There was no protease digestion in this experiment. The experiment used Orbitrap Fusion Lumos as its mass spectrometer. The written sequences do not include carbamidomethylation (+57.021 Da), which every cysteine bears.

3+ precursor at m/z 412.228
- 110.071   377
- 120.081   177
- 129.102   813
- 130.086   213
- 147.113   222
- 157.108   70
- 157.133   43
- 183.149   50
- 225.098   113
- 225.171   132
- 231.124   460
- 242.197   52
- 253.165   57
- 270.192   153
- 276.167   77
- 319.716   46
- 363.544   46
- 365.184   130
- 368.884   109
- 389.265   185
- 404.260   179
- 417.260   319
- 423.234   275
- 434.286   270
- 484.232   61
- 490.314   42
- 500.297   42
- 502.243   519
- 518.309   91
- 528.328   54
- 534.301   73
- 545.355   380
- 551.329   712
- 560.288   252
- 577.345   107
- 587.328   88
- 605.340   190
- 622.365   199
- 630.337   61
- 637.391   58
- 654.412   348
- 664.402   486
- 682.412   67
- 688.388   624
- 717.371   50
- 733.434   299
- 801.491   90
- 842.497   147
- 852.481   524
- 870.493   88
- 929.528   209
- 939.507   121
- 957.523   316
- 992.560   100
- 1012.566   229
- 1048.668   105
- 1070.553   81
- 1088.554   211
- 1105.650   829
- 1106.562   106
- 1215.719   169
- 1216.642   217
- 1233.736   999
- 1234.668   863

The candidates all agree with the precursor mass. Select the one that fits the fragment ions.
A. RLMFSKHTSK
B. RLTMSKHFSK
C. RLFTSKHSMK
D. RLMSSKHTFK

(C)
Ion matches (b and y): 3 for A, 3 for B, 12 for C and 3 for D.

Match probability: 99%
What each peak is:
- 1234.67: precursor
- 129.10: y1-H2O
- 852.48: b7-H2O
- 502.24: y4
- 110.07: imm. H
- 417.26: b3
- 957.52: b8
- 733.43: b6
- 147.11: y1
- 130.09: y1-NH3
- 929.53: a8
- 605.34: b5
- 389.27: a3
- 120.08: imm. F
- 270.19: b2
- 842.50: a7
- 365.18: y3
- 939.51: b8-H2O
- 577.35: a5
- 518.31: b4
- 587.33: b5-H2O
- 870.49: b7
- 1070.55: b9-H2O
- 484.23: y4-H2O
- 630.34: y5
- 253.17: b2-NH3
- 242.20: a2
- 717.37: y6
- 500.30: b4-H2O
- 490.31: a4
Probable second peptide in the scan: RIFKHFTRK (3+, m/z 411.58): y3 404.26, b4 545.36, y4 551.33, b5 682.41, y5 688.39